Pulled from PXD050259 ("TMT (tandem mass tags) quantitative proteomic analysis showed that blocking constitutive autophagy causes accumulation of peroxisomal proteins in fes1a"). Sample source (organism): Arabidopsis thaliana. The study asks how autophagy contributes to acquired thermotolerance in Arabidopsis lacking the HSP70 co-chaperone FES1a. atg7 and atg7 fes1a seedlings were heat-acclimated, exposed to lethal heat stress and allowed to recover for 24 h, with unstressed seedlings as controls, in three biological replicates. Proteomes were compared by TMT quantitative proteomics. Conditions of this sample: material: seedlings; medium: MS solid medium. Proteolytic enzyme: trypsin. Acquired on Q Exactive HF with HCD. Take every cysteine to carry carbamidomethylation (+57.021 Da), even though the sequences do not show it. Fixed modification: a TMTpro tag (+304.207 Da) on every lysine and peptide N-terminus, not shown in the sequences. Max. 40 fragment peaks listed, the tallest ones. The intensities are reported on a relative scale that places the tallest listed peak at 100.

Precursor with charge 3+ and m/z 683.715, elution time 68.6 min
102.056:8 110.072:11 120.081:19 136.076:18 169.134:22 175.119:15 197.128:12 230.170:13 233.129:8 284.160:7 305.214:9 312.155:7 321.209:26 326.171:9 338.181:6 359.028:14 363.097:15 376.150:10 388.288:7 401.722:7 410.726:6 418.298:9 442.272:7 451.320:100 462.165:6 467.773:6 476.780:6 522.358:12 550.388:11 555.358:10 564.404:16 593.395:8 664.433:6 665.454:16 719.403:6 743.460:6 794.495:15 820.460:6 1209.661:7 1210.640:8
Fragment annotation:
451.320 → y1
522.358 → y2
593.395 → y3
664.433 → y4
719.403 → b6
136.076 → immonium Y
305.214 → cleaved tag
Candidates:
#1 AGAGSATLSMAYAAAK 90%
Mods: only the fixed ones | Matched intensity: 31%